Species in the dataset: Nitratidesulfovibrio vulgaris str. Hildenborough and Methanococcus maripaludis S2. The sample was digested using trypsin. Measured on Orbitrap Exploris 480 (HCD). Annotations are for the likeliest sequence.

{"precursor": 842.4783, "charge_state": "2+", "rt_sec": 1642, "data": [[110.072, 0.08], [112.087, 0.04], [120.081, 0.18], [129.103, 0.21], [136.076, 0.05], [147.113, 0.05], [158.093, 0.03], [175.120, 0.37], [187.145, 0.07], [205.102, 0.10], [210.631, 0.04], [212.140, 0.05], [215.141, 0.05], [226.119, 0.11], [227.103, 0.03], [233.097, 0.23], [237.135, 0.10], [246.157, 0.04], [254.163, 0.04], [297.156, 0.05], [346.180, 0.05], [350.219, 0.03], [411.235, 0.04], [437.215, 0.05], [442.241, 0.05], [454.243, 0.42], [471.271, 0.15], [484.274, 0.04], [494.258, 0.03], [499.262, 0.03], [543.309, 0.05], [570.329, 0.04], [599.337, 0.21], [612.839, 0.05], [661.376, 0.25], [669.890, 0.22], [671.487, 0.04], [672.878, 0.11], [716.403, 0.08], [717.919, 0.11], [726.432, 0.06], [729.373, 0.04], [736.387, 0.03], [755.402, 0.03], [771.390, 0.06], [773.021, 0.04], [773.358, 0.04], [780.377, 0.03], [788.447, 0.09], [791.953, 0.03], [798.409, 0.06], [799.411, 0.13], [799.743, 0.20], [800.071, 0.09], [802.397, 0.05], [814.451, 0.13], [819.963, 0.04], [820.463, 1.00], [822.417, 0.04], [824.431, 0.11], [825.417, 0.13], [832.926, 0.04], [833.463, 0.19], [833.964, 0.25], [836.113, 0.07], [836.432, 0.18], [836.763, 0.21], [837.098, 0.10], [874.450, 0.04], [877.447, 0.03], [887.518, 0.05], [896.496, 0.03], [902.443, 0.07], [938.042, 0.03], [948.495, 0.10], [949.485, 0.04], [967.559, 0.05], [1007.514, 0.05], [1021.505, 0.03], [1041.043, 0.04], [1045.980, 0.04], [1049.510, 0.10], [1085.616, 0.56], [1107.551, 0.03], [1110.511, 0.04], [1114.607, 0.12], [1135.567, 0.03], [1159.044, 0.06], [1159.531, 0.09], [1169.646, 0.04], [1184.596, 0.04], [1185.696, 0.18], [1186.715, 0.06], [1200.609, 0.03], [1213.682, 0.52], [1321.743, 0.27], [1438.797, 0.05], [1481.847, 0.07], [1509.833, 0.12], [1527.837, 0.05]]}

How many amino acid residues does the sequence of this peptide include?
Residues: 15.

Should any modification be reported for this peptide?
No modifications to list.

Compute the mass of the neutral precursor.
1682.942 Da = 2 × (m/z − 1.00728).

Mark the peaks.
y1 +R (175.120), y2 +A (246.157), y4 +PQ (471.271), y7 +AFV (788.447), y8 +V (887.518), y10 +PT (1085.616), y10++ (543.309), y12++ +PR (669.890), y13++ +L (726.432), y14++ +M (791.953), b2 +TM (233.097), b3 +L (346.180), b5 +PR (599.337), b9++ (484.274), b10 +F (1114.607), b11 +V (1213.682), b13 +PQ (1438.797), b14 +A (1509.833), y1-NH3 (158.093), y4-NH3 (454.243), y12-NH3 (1321.743), y12-NH3++ (661.376), y13-NH3++ (717.919), a2 (205.102), a11 (1185.696), a14 (1481.847), precursor-H2O++ (833.463), precursor-NH3++ (833.964), internal-PQ (226.119), internal-PR (254.163), internal-PQA (297.156), imm(R-NH3) (112.087), imm(F) (120.081)

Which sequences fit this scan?
TMLPRPTVAFVPQAR
Probability correct: 99%
Also possible: n/a